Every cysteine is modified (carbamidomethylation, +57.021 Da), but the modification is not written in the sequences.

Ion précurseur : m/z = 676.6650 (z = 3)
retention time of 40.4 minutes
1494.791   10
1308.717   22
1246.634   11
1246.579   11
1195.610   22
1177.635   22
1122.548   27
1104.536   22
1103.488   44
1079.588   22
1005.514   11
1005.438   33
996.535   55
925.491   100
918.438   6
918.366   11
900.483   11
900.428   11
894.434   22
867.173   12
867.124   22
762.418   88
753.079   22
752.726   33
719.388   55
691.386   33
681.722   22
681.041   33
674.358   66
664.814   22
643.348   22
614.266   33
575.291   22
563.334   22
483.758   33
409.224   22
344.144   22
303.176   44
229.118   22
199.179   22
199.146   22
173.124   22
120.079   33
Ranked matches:
* DVEAQDFINAYAQFLQR: near certain, 99%
Modified residues: none
Elemental formula: C91H134N24O29
Mass error: -0.8 ppm
Matched intensity: 44%
Bonds covered: 8 of 16
Neutral mass: 2026.973 Da
Peak labels: 303.176 -> y2; 563.334 -> y4; 691.386 -> y5; 762.418 -> y6; 925.491 -> y7; 996.535 -> y8; 344.144 -> b3; 918.438 -> b8; 1103.488 -> b10; 674.358 -> y5-NH3; 229.118 -> int VE; 120.079 -> imm. F

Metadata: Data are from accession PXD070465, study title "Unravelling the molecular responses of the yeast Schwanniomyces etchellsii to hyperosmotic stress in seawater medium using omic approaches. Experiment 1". Experimental condition: organism: Schwanniomyces etchellsii; strain: CECT 11406; material: yeast cells. The sample was digested using trypsin. For these measurements the instrument was TripleTOF 6600+.